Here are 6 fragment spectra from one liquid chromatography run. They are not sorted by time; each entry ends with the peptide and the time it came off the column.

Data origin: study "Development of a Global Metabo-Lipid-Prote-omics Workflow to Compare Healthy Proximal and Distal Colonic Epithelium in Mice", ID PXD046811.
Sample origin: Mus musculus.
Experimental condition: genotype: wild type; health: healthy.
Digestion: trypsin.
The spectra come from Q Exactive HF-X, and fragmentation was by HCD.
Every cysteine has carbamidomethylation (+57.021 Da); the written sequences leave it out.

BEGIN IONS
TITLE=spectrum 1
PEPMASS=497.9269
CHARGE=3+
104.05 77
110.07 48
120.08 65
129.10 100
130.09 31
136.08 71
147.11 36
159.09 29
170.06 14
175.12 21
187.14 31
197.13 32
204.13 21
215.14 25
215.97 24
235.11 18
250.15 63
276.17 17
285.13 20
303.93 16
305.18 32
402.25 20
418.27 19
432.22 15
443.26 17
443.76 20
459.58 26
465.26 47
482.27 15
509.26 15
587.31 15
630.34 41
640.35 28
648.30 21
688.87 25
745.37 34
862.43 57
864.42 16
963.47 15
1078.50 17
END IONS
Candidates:
#1 LTAKDFADMPNLR - secure
Explained peaks: [(175.12, "y1"), (402.25, "y3"), (250.15, "y4^2"), (630.34, "y5"), (745.37, "y6"), (963.47, "y8"), (1078.50, "y9"), (215.14, "b2"), (862.43, "b8"), (482.27, "y4-NH3"), (197.13, "b2-H2O"), (187.14, "a2"), (104.05, "imm. M"), (120.08, "imm. F")]
Recorded at 76.8 min

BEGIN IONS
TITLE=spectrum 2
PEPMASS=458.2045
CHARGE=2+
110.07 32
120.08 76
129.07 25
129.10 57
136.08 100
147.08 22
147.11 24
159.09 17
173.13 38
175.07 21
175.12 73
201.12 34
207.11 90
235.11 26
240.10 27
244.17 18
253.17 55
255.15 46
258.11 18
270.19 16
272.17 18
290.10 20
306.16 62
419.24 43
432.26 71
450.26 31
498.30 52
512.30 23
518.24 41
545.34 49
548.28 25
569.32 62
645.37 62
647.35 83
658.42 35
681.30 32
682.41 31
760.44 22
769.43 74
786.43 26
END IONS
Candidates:
#1 SFYPDMR - secure
Explained peaks: [(175.12, "y1"), (306.16, "y2"), (518.24, "y4"), (681.30, "y5"), (235.11, "b2"), (207.11, "a2"), (120.08, "imm. F"), (136.08, "imm. Y")]
Recorded at 58.2 min

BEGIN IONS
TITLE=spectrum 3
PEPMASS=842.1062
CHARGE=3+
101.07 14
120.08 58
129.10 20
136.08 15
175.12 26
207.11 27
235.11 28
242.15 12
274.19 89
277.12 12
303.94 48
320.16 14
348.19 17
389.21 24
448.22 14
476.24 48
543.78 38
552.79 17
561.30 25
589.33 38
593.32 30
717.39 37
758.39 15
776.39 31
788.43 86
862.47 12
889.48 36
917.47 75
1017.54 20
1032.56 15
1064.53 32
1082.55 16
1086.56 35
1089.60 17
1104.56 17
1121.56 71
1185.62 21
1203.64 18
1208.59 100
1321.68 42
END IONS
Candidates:
#1 YGVQLSQIQSVISGFEAQLSDVR - secure
Explained peaks: [(175.12, "y1"), (274.19, "y2"), (389.21, "y3"), (476.24, "y4"), (589.33, "y5"), (717.39, "y6"), (788.43, "y7"), (917.47, "y8"), (1064.53, "y9"), (1121.56, "y10"), (1208.59, "y11"), (1321.68, "y12"), (320.16, "b3"), (448.22, "b4"), (561.30, "b5"), (776.39, "b7"), (889.48, "b8"), (1017.54, "b9"), (1104.56, "b10"), (1203.64, "b11"), (758.39, "b7-H2O"), (1086.56, "b10-H2O"), (1185.62, "b11-H2O"), (242.15, "internal QL"), (277.12, "internal FE"), (101.07, "imm. Q"), (120.08, "imm. F"), (136.08, "imm. Y")]
Recorded at 129.2 min

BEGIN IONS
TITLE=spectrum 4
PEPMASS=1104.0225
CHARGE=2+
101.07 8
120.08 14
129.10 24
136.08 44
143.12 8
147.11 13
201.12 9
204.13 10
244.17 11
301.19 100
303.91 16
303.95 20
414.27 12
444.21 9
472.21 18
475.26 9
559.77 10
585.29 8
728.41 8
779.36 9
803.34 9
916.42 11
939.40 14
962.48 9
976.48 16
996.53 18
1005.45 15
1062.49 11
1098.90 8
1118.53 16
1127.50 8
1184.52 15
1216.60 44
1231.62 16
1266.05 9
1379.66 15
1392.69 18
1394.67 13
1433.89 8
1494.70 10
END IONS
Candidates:
#1 GLDDALQDYPFEDWQLPGK - secure
Explained peaks: [(147.11, "y1"), (204.13, "y2"), (301.19, "y3"), (414.27, "y4"), (728.41, "y6"), (1216.60, "y10"), (1379.66, "y11"), (1494.70, "y12"), (472.21, "b5"), (585.29, "b6"), (129.10, "y1-H2O"), (143.12, "a2"), (444.21, "a5"), (803.34, "internal PFEDWQ"), (101.07, "imm. Q"), (120.08, "imm. F"), (136.08, "imm. Y")]
Recorded at 108.4 min

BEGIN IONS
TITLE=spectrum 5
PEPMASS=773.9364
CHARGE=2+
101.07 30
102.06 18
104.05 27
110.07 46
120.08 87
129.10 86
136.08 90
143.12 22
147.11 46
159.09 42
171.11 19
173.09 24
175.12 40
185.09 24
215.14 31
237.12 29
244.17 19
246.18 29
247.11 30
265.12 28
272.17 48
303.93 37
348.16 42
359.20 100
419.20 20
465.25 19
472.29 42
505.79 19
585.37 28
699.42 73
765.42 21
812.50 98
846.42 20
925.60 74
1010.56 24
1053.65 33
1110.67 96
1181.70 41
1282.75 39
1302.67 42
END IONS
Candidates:
#1 YTTAGQLLNIISPR - secure
Explained peaks: [(175.12, "y1"), (272.17, "y2"), (359.20, "y3"), (472.29, "y4"), (585.37, "y5"), (699.42, "y6"), (812.50, "y7"), (925.60, "y8"), (1053.65, "y9"), (1110.67, "y10"), (1181.70, "y11"), (1282.75, "y12"), (265.12, "b2"), (247.11, "b2-H2O"), (348.16, "b3-H2O"), (419.20, "b4-H2O"), (237.12, "a2"), (765.42, "parent-NH3^2"), (173.09, "internal TA"), (185.09, "internal SP"), (101.07, "imm. Q"), (136.08, "imm. Y")]
Recorded at 101.0 min

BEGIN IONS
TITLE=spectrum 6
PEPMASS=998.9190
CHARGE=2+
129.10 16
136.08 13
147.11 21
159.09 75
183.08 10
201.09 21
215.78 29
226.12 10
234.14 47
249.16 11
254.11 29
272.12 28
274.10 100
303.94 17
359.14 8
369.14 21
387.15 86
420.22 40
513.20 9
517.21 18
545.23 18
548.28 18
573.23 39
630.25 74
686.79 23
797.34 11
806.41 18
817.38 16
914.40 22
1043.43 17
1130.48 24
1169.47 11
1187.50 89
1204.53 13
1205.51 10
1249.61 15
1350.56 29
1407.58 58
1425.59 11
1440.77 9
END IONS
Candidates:
#1 [+42.0106]-ASADWGYGSENGPDQWSK - secure
Explained peaks: [(147.11, "y1"), (234.14, "y2"), (420.22, "y3"), (548.28, "y4"), (817.38, "y7"), (1204.53, "y11"), (201.09, "b2"), (272.12, "b3"), (387.15, "b4"), (573.23, "b5"), (630.25, "b6"), (129.10, "y1-H2O"), (914.40, "y8-NH3"), (1130.48, "y10-NH3"), (1187.50, "y11-NH3"), (1350.56, "y12-NH3"), (1407.58, "y13-NH3"), (797.34, "y14-NH3^2"), (183.08, "b2-H2O"), (254.11, "b3-H2O"), (369.14, "b4-H2O"), (545.23, "a5"), (274.10, "internal SAD"), (359.14, "internal DWG"), (517.21, "internal DQWS"), (136.08, "imm. Y"), (159.09, "imm. W")]
Recorded at 85.1 min